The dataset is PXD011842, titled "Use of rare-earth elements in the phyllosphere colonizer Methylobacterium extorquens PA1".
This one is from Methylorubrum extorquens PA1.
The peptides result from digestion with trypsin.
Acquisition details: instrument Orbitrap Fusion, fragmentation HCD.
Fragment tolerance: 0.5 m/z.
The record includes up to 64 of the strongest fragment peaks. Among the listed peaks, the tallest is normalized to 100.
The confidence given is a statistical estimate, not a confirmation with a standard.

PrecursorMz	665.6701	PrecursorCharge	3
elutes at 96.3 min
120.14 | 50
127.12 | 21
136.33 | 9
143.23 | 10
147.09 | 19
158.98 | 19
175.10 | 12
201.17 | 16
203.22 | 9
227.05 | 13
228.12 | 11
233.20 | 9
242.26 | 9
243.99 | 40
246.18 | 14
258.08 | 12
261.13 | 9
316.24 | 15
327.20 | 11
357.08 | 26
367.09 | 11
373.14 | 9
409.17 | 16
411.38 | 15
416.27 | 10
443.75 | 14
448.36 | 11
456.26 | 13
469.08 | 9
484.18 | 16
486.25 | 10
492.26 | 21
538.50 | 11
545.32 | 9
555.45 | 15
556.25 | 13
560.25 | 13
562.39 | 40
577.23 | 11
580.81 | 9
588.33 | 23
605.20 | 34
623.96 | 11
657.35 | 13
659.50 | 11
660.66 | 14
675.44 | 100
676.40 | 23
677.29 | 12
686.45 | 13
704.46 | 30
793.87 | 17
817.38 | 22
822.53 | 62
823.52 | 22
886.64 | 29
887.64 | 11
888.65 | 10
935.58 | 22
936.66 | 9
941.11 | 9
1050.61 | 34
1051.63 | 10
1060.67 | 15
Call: AMEC[Carbamidomethyl]IVIQDLFLNETAK
Probability: 0.99
Chemical formula: C87H143N21O28S2
Monoisotopic mass: 1993.9853 Da
Error: +1.6 ppm
Matched intensity: 49%
Backbone bonds with an ion: 12 of 16
Stretches of unproven order: A1-M2, E3-C4, E14-A16
Peak annotations: 147.09 y1, 448.36 y4, 562.39 y5, 675.44 y6, 822.53 y7, 935.58 y8, 1050.61 y9, 203.22 b2, 492.26 b4, 605.20 b5, 704.46 b6, 817.38 b7, 1060.67 b9, 201.17 y2-NH3, 545.32 y5-NH3, 175.10 a2, 120.14 F immonium, 676.40 y6 iso1, 823.52 y7 iso1, 936.66 y8 iso1, 1051.63 y9 iso1